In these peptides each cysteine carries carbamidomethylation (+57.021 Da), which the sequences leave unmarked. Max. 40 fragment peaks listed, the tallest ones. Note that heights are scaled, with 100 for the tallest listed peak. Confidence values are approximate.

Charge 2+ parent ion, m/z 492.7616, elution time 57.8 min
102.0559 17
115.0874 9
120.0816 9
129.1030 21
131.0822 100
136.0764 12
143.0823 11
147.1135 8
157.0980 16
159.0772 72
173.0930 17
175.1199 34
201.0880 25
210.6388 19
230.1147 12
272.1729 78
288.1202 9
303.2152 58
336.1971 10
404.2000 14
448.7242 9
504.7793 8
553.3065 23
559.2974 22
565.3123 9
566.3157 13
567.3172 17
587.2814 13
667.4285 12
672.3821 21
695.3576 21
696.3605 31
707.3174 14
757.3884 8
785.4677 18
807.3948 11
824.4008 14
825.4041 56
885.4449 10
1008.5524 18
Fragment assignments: E immonium 102.0559, a2+ 129.1030, b2+ 157.0980, y1+ 175.1199, y2+ 272.1729, y5+ 587.2814, y7+ 757.3884, y9+ 885.4449
Peptide candidates:
  VGAGLAEDPR: 0.99
Molecular formula: C41H69N13O15
Calculated monoisotopic mass: 983.5036 Da
Matched intensity: 22%
Backbone bonds with an ion: 6 of 9
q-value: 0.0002
Organism: Drosophila melanogaster
Measured neutral mass: 983.509 Da
Order not shown by the fragments: G4-L5, A6-D8

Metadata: The origin of the sample is Drosophila melanogaster. Proteins were digested with trypsin. Which fragmentation method? HCD.